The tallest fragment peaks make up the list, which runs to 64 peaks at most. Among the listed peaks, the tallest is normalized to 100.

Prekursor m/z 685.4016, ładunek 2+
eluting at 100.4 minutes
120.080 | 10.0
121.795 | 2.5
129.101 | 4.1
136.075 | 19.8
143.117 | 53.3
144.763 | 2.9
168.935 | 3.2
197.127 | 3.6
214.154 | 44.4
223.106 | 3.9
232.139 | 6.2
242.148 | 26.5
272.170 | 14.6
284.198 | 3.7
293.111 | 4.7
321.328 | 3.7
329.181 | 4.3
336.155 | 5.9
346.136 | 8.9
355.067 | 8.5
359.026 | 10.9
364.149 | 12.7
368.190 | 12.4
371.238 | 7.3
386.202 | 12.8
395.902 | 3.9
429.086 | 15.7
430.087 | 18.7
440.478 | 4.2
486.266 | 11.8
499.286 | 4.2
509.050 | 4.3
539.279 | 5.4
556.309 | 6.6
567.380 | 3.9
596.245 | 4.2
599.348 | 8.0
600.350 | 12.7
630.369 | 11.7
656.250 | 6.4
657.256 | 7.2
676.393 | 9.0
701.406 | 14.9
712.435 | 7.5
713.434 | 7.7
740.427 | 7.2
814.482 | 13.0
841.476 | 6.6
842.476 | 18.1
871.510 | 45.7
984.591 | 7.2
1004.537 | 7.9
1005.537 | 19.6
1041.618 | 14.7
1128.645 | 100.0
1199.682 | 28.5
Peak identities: 143.117: a1 | 214.154: a2 | 232.139: y2 | 242.148: b2 | 329.181: b3 | 368.190: b4-18 | 386.202: b4 | 499.286: b5 | 556.309: b6 | 600.350: y12(2+) | 630.369: y5 | 676.393: prec-18(2+) | 701.406: y6 | 712.435: a8 | 740.427: b8 | 814.482: y7 | 871.510: y8 | 984.591: y9 | 1041.618: y10 | 1128.645: y11 | 1199.682: y12
Proposed peptide: (cam)-IASGLGLAWIVGR
Confidence: more likely than not, 80%
Observed mass: 1368.789 Da

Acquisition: Organism: Homo sapiens. Protease for the digest: trypsin. For these measurements the instrument was Orbitrap Fusion Lumos and fragmentation was done by HCD.